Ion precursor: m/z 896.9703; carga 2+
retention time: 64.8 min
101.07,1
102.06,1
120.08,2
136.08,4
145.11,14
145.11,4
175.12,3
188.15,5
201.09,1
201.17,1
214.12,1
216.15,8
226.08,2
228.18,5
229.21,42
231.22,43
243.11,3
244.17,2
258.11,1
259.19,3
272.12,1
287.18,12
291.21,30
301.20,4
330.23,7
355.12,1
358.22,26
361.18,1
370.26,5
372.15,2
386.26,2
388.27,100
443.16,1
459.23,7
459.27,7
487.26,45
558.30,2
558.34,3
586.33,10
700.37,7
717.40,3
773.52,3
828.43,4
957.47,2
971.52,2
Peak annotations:
y(1): 291.21
y(2): 388.27
b(1): 216.15
b(2): 287.18
b(3): 358.22
b(4): 487.26
b(5): 586.33
b(6): 700.37
b(7): 828.43
b(8): 957.47
y(2)-H2O: 370.26
a(1): 188.15
a(2): 259.19
a(3): 330.23
a(4): 459.27
a(5): 558.34
int AE: 201.09
int VN: 214.12
int NQ: 243.11
int QE: 258.11
int AAE: 272.12
int NQE: 372.15
Imm-Q: 101.07
Imm-E: 102.06
Imm-Y: 136.08
intact tag: 145.11
Suggested sequence: [+144.1021]-AAAEVNQEYGLDPK[+144.1021] 0.99
Monoisotopic mass: 1791.9247 Da | Mass error: +0.8 ppm | Explained intensity: 70% | Bonds covered: 10 of 13 | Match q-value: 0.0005 | Order not fixed by the main ion series: Y9-D12

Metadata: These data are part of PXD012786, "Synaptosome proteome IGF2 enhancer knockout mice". The biological material was derived from Mus musculus. Proteins were subjected to digestion with trypsin. Mass spectrometer: Q Exactive.